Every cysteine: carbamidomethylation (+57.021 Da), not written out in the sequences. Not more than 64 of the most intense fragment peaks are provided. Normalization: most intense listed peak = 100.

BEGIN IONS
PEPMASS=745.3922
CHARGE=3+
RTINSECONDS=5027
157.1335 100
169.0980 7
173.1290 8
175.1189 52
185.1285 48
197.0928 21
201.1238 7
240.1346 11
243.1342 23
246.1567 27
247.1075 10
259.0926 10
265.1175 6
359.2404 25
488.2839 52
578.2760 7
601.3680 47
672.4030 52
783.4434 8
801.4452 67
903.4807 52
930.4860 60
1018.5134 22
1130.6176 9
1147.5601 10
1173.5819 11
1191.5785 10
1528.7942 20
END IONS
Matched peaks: 175.1189 (y(1)), 246.1567 (y(2)), 359.2404 (y(3)), 488.2839 (y(4)), 601.3680 (y(5)), 672.4030 (y(6)), 801.4452 (y(7)), 930.4860 (y(8)), 1130.6176 (y(10)), 1528.7942 (y(14)), 185.1285 (b(2)), 578.2760 (b(5)), 1191.5785 (b(11)), 783.4434 (y(7)-H2O), 1173.5819 (b(11)-H2O), 157.1335 (a(2)), 173.1290 (internal SL-CO), 201.1238 (internal SL), 243.1342 (internal LE), 247.1075 (internal YT-H2O), 259.0926 (internal EE), 265.1175 (internal YT)
Proposed peptide: AIYTEKPTAESLEEALELAR
ID confidence: 0.99
Close rivals: none
Modified residues: none | Molecular formula: C98H160N24O35 | Theoretical neutral mass: 2233.1478 Da | Precursor mass error: +3.1 ppm | Cleavages seen: 13 of 19 | Measured neutral mass: 2233.155 Da | Residues the ladder does not order: A1-I2, Y3-E5, P7-E10

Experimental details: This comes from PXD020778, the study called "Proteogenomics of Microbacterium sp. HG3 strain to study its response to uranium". Organism(s): Microbacterium sp. Sample details: strain: HG3. Proteolysis was carried out with trypsin. The instrument was Q Exactive HF.